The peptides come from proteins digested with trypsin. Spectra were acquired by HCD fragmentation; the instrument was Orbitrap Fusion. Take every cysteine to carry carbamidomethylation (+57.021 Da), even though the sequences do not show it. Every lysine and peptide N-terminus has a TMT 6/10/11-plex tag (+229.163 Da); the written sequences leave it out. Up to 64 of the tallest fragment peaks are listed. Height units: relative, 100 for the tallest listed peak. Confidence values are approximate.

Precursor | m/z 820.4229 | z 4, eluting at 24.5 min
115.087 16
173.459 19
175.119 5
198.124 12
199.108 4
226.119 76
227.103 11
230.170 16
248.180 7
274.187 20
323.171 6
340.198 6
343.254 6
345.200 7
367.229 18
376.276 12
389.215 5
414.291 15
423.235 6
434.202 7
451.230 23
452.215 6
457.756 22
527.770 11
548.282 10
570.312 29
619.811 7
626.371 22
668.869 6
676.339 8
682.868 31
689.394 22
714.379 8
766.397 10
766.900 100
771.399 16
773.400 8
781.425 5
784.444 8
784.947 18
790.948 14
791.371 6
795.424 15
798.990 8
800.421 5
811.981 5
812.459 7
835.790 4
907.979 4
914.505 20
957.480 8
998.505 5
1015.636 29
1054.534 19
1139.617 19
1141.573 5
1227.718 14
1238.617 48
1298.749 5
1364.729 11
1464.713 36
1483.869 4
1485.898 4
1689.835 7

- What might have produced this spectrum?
  HPPQPQPQPQPQPQPEPSPWGPLDDVR, probability 0.99

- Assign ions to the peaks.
  internal-PQ (226.119) | y11 (1238.617) | y13 (1464.713) | b10^2 (682.868) | b8^2 (570.312) | internal-PQPQ (451.230) | b4 (689.394) | b6^2 (457.756) | b6 (914.505) | y2 (274.187) | b8 (1139.617) | y9 (1054.534) | b1 (367.229) | whole tag (230.170) | y7 (771.399) | b12^2 (795.424) | internal-PQ-CO (198.124) | y9^2 (527.770) | internal-PE (227.103) | b10 (1364.729) | internal-PPQPQ (548.282) | y8 (957.480) | internal-PQPQPQ (676.339) | y6 (714.379) | y15 (1689.835) | y11^2 (619.811) | b4^2 (345.200) | internal-PQPE (452.215) | internal-PPQ (323.171) | y10 (1141.573) | y3 (389.215) | y1 (175.119) | internal-PE-CO (199.108) | b14^2 (907.979)

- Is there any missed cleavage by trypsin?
  No, none.

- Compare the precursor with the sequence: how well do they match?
  The calculated m/z comes out at 820.4191, for an error of +4.7 ppm.

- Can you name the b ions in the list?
  b1, b4, b6, b8, b10, b12 and b14.